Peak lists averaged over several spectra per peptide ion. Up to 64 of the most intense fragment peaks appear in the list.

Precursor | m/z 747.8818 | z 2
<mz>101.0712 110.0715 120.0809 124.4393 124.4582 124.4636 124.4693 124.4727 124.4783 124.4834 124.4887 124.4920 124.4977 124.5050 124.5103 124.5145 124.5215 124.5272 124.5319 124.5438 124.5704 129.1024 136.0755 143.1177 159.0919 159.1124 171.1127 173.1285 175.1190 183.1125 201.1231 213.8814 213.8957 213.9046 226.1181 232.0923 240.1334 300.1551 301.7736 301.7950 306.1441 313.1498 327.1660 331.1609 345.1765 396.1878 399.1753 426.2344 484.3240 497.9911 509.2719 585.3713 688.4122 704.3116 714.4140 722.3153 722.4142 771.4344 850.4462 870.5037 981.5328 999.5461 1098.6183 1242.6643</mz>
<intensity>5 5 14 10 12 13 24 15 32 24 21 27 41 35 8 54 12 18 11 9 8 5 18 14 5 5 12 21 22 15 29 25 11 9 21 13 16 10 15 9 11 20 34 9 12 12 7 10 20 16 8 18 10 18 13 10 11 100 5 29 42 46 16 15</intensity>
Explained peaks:
* 175.12 = y(1)
* 484.32 = y(4)
* 585.37 = y(5)
* 714.41 = y(6)
* 771.43 = y(7)
* 870.50 = y(8)
* 201.12 = b(2)
* 345.18 = b(4)
* 183.11 = b(2)-H2O
* 240.13 = b(3)-H2O
* 327.17 = b(4)-H2O
* 426.23 = b(5)-H2O
* 173.13 = a(2)
* 232.09 = internal SGS
* 331.16 = internal SGSV
Ranking:
- LSGSVT(+79.97)VGETPVIR (prob. 80%)
- LSGS(+79.97)VTVGETPVIR (prob. 15%)
Localization is not certain.
Source protein: PTS system glucose-specific EIIA component (crr, P69783) | Position in protein: 153-166 | Species: Escherichia coli

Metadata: Sample from Escherichia coli. Fragmented using HCD.